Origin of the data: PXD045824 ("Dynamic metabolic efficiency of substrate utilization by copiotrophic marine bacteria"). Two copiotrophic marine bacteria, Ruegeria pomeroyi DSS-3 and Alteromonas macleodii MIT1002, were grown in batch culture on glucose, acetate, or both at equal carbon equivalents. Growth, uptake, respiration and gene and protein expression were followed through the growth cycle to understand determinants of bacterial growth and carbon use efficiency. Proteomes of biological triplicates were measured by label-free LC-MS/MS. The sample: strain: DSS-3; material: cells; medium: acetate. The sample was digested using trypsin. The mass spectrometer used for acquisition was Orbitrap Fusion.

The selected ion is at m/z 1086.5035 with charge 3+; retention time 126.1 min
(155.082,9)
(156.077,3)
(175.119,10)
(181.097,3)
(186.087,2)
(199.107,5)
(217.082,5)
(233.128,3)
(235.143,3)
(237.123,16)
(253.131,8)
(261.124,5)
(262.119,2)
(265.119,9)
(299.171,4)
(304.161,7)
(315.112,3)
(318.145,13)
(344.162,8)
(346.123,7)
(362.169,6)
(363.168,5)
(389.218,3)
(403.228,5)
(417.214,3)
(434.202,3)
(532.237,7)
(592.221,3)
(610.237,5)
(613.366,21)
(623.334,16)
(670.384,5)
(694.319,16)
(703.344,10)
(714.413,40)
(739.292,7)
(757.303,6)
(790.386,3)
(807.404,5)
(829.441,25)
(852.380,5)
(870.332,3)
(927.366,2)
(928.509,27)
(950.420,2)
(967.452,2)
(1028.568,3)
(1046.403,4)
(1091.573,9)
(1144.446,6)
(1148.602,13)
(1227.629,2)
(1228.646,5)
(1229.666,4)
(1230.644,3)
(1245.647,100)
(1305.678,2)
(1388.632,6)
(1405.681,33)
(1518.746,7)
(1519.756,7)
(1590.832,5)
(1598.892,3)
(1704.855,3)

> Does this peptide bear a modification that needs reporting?
Yes, the peptide has carbamidomethylation on C17.

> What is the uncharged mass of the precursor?
Multiplying (m/z − 1.00728) by 3 gives a neutral mass of 3256.489 Da.

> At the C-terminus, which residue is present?
It is arginine (R).

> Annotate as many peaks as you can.
1245.647 (y11), 714.413 (y6), 1405.681 (y12), 928.509 (y8), 829.441 (y7), 613.366 (y5), 623.334 (y11^2), 694.319 (int(PYTFNA)), 237.123 (a2), 318.145 (int(PGY)), 1148.602 (y10), 703.344 (y12^2), 175.119 (y1), 155.082 (int(PG)), 1091.573 (y9), 265.119 (b2), 344.162 (int(TPY-H2O)), 1519.756 (y13 M+1), 346.123 (int(SEE)), 1518.746 (y13), 532.237 (int(PGYVD)), 739.292 (b6-H2O), 304.161 (y2), 362.169 (int(TPY)), 757.303 (b6), 217.082 (int(SE)), 610.237 (b5), 261.124 (int(PY)), 403.228 (y3), 363.168 (int(TFN)), 199.107 (int(TP)), 1046.403 (b9), 299.171 (int(NAL)), 315.112 (int(C(+57.02)PG)), 233.128 (int(PY-CO)), 870.332 (b7-H2O), 181.097 (int(TP-H2O)), 592.221 (b5-H2O), 434.202 (int(TFNA)), 417.214 (int(PGYV)), 262.119 (int(FN)), 927.366 (b8-H2O), 186.087 (int(NA)), 1227.629 (y11-H2O)

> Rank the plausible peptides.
{"TYSEEFMGTPYTFNALC(+57.02)PGYVDTPIVER": 0.90}

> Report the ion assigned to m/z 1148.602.
m/z 1148.602 is due to y10, that is, the last 10 residues (GYVDTPIVER), charge 1+.